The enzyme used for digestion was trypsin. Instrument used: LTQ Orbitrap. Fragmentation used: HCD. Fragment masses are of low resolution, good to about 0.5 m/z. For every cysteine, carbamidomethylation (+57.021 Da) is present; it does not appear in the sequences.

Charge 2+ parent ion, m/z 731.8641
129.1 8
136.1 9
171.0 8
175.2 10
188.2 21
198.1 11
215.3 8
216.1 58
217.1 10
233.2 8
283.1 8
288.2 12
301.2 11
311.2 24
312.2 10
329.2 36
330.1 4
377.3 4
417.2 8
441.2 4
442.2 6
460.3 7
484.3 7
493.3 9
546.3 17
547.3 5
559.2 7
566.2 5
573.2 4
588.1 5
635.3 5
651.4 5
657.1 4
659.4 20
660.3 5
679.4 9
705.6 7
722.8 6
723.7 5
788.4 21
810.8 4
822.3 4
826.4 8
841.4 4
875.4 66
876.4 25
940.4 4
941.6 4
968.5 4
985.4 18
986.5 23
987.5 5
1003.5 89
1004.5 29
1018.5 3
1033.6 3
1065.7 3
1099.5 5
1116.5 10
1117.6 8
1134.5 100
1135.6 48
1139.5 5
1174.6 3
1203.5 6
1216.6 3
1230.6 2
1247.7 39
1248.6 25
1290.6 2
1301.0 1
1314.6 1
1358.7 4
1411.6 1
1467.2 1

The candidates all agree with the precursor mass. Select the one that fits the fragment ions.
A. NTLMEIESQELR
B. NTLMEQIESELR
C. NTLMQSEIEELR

C: NTLMQSEIEELR.

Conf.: 99%
Matched peaks: 175.2: y1, 188.2: a2, 198.1: b2-H2O, 216.1: b2, 288.2: y2, 301.2: a3, 311.2: b3-H2O, 329.2: b3, 417.2: y3, 442.2: b4-H2O, 460.3: b4, 493.3: y8-H2O²⁺, 546.3: y4, 547.3: y4 M+1, 659.4: y5, 660.3: y5 M+1, 722.8: p-H2O²⁺, 788.4: y6, 875.4: y7, 876.4: y7 M+1, 985.4: y8-H2O, 986.5: y8-NH3, 987.5: y8-NH3 M+1, 1003.5: y8, 1004.5: y8 M+1, 1018.5: a9, 1116.5: y9-H2O, 1117.6: y9-H2O M+1, 1134.5: y9, 1135.6: y9 M+1, 1230.6: y10-NH3, 1247.7: y10, 1248.6: y10 M+1